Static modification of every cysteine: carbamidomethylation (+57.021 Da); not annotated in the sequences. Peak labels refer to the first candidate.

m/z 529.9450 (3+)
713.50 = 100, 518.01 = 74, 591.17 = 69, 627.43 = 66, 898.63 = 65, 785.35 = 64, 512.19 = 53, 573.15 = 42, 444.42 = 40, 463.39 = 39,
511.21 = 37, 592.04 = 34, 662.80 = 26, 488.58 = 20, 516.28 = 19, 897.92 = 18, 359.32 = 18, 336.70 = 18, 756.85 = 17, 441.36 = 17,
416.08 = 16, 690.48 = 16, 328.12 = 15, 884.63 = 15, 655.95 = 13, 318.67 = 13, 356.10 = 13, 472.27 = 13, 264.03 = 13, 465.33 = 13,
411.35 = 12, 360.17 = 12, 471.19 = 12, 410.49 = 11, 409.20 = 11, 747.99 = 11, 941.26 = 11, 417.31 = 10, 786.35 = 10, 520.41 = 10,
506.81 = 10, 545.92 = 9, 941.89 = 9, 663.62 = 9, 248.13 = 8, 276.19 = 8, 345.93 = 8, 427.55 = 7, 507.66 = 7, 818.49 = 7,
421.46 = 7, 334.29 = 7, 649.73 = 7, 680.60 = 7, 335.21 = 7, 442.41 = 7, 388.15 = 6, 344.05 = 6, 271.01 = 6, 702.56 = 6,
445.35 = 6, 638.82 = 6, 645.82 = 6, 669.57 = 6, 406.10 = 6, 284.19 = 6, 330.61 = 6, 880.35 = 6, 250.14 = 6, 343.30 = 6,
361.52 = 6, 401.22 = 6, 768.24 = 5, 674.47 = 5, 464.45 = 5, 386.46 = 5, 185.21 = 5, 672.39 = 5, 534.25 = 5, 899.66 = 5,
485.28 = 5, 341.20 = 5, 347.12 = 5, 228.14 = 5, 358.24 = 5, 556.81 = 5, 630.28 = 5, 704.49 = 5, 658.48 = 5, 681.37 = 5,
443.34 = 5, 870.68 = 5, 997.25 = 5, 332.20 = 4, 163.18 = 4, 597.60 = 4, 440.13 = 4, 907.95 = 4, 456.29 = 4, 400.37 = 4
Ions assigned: y(3) 264.03 | y(5) 406.10 | y(7) 534.25 | y(8) 591.17 | y(9) 690.48 | b(4) 472.27 | b(7) 785.35 | b(8) 898.63 | b(13)^2 627.43 | b(14)^2 662.80 | b(15)^2 713.50 | b(16)^2 756.85 | y(5)-H2O 388.15 | y(7)-H2O 516.28 | b(16)-H2O^2 747.99 | b(7) iso1 786.35 | b(8) iso1 899.66
Ranked matches:
  ITQELAEIVGGAAATSG	almost certain
Elemental formula: C67H114N18O26 | Monoisotopic mass: 1586.8152 Da | Mass error: -1.3 ppm | Backbone bonds with an ion: 10 of 16 | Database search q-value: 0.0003 | Stretches of unproven order: I1-E4, L5-E7, G11-A12

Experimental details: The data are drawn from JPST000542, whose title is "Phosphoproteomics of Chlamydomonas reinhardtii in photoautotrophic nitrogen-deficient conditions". Cleaved with trypsin. Instrument of acquisition: LTQ Orbitrap. Fragments were measured at unit resolution, so match them within 0.5 m/z.